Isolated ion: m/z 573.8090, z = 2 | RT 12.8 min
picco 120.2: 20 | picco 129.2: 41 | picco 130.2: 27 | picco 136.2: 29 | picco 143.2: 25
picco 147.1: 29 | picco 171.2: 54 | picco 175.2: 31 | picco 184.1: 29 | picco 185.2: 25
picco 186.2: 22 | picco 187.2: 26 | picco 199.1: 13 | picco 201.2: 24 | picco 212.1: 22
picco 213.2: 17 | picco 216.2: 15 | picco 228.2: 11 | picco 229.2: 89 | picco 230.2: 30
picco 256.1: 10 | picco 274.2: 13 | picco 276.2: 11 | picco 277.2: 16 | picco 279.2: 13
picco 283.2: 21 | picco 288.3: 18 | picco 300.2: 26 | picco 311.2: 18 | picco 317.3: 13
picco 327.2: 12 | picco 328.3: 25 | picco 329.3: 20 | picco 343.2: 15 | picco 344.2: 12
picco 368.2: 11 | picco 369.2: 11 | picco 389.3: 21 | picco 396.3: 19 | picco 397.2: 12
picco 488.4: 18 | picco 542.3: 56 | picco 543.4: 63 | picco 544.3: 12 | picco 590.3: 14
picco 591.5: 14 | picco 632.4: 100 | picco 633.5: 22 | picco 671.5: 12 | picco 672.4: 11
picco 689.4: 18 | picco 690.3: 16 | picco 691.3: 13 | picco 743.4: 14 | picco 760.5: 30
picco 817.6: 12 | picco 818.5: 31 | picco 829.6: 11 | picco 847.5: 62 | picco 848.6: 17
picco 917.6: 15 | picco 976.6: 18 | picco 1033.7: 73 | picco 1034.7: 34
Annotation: 175.2 [y1 +R] | 288.3 [y2 +L] | 389.3 [y3 +T] | 488.4 [y4 +V] | 632.4 [y6 +GS] | 760.5 [y7 +Q] | 847.5 [y8 +S] | 976.6 [y9 +E] | 1033.7 [y10 +G] | 171.2 [b2 +IG] | 300.2 [b3 +E] | 743.4 [y7-NH3] | 369.2 [b4-H2O] | 143.2 [a2] | 633.5 [y6 13C] | 848.6 [y8 13C] | 1034.7 [y10 13C]
Rank 1: IGESQGSVTLR, 99%
Mods: none
Monoisotopic mass: 1145.6041 Da
Matched intensity: 36%
Cleavages seen: 9 of 10
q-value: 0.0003
Protein's organism: Apis mellifera
Order taken from the database: G6-S7

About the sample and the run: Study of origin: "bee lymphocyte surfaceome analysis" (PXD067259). The sample derives from Apis mellifera. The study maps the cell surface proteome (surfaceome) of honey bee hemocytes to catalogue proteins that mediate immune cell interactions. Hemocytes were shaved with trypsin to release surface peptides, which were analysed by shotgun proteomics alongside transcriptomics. Recorded for this sample: material: hemocytes; extract: cell-surface tryptic shaving peptides. The protease here was trypsin. Recorded with HCD fragmentation (instrument: Orbitrap Exploris 240). The fragment scans are low resolution (about ±0.5 m/z).